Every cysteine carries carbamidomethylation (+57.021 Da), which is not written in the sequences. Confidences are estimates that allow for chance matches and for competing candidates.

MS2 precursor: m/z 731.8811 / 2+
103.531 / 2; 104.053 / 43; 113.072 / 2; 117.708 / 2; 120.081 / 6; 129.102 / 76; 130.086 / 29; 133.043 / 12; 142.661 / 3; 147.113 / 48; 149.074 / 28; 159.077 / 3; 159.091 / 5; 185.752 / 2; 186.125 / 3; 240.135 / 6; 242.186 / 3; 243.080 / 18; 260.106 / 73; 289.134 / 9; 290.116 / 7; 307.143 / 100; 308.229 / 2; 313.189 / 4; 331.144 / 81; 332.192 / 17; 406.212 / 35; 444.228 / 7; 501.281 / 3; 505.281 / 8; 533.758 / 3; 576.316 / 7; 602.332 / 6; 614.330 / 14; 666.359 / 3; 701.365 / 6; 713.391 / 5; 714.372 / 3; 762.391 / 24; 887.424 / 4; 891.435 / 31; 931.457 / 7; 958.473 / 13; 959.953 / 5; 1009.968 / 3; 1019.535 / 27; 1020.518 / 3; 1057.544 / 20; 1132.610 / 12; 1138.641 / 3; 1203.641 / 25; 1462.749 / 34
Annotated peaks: 104.053 = imm(M); 129.102 = y(1)-H2O; 130.086 = y(1)-NH3; 133.043 = imm(C(cam)); 147.113 = y(1); 159.091 = imm(W); 242.186 = int LK; 243.080 = b(2)-NH3; 260.106 = b(2); 289.134 = y(2)-H2O; 290.116 = y(2)-NH3; 307.143 = y(2); 313.189 = int QAL; 331.144 = b(3); 406.212 = y(3); 444.228 = b(4); 505.281 = y(4); 576.316 = y(5); 602.332 = y(10)++; 666.359 = y(11)++; 701.365 = b(6); 762.391 = y(6); 891.435 = y(7); 958.473 = b(8); 1019.535 = y(8); 1057.544 = b(9); 1132.610 = y(9); 1203.641 = y(10); 1462.749 = precursor
First choice: MQALKEWAVVCK - 99%
Modified residues: only the fixed ones | Explained intensity: 86% | Bonds covered: 11 of 11 | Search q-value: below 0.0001 | Residues whose order the peaks leave open: none

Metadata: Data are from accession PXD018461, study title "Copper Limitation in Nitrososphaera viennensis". In terms of species, the sample is from Nitrososphaera viennensis EN76. The sample: strain: EN76; material: cells; treatment: copper limitation (TETA chelator); time: 13 days; extract: TRIzol protein extract. The protease used was trypsin. Data acquired on Q Exactive Plus. Where isotope peaks gave a fragment's charge, it was converted to its singly charged m/z.